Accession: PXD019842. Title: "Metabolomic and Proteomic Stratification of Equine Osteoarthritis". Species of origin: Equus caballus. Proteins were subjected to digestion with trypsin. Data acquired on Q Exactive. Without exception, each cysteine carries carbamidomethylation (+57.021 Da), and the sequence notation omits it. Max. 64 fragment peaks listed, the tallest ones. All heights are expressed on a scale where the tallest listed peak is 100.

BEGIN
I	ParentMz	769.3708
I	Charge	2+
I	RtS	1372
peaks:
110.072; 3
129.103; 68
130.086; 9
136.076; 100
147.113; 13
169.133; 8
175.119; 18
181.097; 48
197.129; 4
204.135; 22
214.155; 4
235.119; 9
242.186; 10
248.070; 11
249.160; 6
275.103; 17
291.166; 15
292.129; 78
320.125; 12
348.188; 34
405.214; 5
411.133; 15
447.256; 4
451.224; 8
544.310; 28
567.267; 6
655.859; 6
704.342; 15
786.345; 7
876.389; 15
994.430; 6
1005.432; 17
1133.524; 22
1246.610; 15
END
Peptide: YQIKEGDCPVGSGK
Match probability: 99%
Modified residues: only the fixed ones; Calculated mass: 1536.7242 Da; Share of listed intensity explained: 78%; Cleavages seen: 11 of 13; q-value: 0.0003; Protein: Thiol proteinase inhibitor (KNG1, A0A5F5PUE2); Protein positions: 75-88; Order not fixed by the main ion series: Y1-Q2, G6-D7
Matched peaks: {"y1": 147.113, "y2": 204.135, "y3": 291.166, "y4": 348.188, "y5": 447.256, "y6": 544.310, "y7": 704.342, "y9": 876.389, "y10": 1005.432, "y11": 1133.524, "y11²⁺": 567.267, "y12": 1246.610, "b2": 292.129, "b3": 405.214, "b8": 994.430, "y1-H2O": 129.103, "y1-NH3": 130.086, "b2-NH3": 275.103, "internal PV-CO": 169.133, "internal PV": 197.129, "internal IK": 242.186, "Y immonium": 136.076}